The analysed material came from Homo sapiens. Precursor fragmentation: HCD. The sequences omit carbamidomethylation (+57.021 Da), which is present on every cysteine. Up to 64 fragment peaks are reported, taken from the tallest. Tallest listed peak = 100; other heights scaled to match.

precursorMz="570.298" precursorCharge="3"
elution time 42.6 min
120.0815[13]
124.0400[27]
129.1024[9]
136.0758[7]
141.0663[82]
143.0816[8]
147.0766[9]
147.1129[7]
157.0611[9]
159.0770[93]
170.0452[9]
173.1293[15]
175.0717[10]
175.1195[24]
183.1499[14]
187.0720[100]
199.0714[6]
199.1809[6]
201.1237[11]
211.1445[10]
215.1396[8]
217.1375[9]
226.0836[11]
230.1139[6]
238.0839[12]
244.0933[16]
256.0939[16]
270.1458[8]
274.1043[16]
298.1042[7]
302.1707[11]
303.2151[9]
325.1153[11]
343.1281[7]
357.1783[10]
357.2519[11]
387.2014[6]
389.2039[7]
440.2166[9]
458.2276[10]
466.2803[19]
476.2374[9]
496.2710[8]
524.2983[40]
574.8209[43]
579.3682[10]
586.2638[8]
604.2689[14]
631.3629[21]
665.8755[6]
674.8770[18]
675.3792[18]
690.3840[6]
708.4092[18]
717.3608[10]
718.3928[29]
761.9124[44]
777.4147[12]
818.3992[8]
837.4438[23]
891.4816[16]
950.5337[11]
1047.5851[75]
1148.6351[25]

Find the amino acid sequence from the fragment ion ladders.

The precursor sits at m/z 570.298 with charge 3+, so the neutral mass is 1707.872 Da.

With water plus a proton (19.018) as the starting point, the y ladder from the C-terminus reads:
y1 175.1195: +156.1017 = R
y2 303.2151: +128.0956 = K
y3 466.2803: +163.0652 = Y
y4 579.3682: +113.0879 = L/I
y5 708.4092: +129.0410 = E
y6 837.4438: +129.0346 = E
y7 950.5337: +113.0899 = L/I
y8 1047.5851: +97.0514 = P
y9 1148.6351: +101.0500 = T
Remaining mass between the last y ion and MH+: 560.24 = an unread stretch

We read the b series from the N-terminus, starting from a proton (1.007):
b? 187.0720: +186.0647 = a gap (could be W, or A + D, or E + G, in either order)
b? 274.1043: +87.0323 = S

From b 274.1043, y 1148.6351 and the neutral mass: 287.15 = a gap (could be M + R, in either order)

Putting the steps together: <gap 186.0647>S<gap 287.15>TPLEELYKR. This is not a full sequence. Mass does not tell L from I, so L stands for either.

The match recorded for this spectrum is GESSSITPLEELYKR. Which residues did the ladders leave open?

Gap 186.0647 -> GE (186.064)
Gap 287.15 -> SSI (287.148)
The whole peptide comes to 1707.868 Da, against 1707.872 measured.

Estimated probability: 0.99
Ions assigned: 136.08: imm(Y), 147.08: int SS-CO, 157.06: int SS-H2O, 159.08: a2, 173.13: int SI-CO, 175.07: int SS, 175.12: y1, 183.15: int PL-CO, 187.07: b2, 201.12: int SI, 211.14: int PL, 215.14: int IT, 256.09: b3-H2O, 274.10: b3, 302.17: int SIT, 303.22: y2, 343.13: b4-H2O, 389.20: int SSIT, 466.28: y3, 524.30: y8^2+, 574.82: y9^2+, 579.37: y4, 631.36: y10^2+, 665.88: y11-H2O^2+, 674.88: y11^2+, 675.38: y11^2+ isotope, 708.41: y5, 718.39: y12^2+, 761.91: y13^2+, 837.44: y6, 950.53: y7, 1047.59: y8, 1148.64: y9